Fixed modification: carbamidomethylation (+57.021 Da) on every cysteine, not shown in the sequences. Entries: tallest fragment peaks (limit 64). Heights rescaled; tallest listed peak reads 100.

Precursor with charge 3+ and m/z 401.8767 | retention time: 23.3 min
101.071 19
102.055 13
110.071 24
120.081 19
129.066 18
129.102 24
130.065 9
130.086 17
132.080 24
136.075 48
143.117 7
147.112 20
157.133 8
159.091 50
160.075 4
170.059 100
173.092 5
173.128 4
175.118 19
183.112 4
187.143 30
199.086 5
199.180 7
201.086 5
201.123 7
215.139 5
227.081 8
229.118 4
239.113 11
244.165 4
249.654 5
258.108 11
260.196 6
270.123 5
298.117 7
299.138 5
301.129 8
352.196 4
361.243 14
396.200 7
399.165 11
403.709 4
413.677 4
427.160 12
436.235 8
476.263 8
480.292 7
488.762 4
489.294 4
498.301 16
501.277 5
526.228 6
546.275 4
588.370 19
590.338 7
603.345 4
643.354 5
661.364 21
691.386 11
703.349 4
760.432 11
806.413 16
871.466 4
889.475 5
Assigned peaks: Imm-W at 159.09; Imm-Y at 136.08; y1-H2O at 129.10; Imm-H at 110.07; y5 at 661.36; y1 at 147.11; y1-NH3 at 130.09; y4 at 498.30; y3 at 361.24; Imm-E at 102.06; GAE internal at 258.11; y6 at 760.43; y7-H2O++ at 436.24; y4-H2O at 480.29; parent-NH3+++ at 396.20; y2 at 260.20; y7 at 889.48; y4++ at 249.65; y5-H2O at 643.35; y7-H2O at 871.47; HTL internal at 352.20
Best match: WGAEVYHTLK [secure, 99%]
PTMs: none
Explained intensity: 40%
Cleavages seen: 7 of 9
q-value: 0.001
Residues whose order the peaks leave open: W1-A3

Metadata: Recorded for this sample: organism: Homo sapiens; material: ancient dental calculus; protein fraction: insoluble (GuHCl). Digest: trypsin.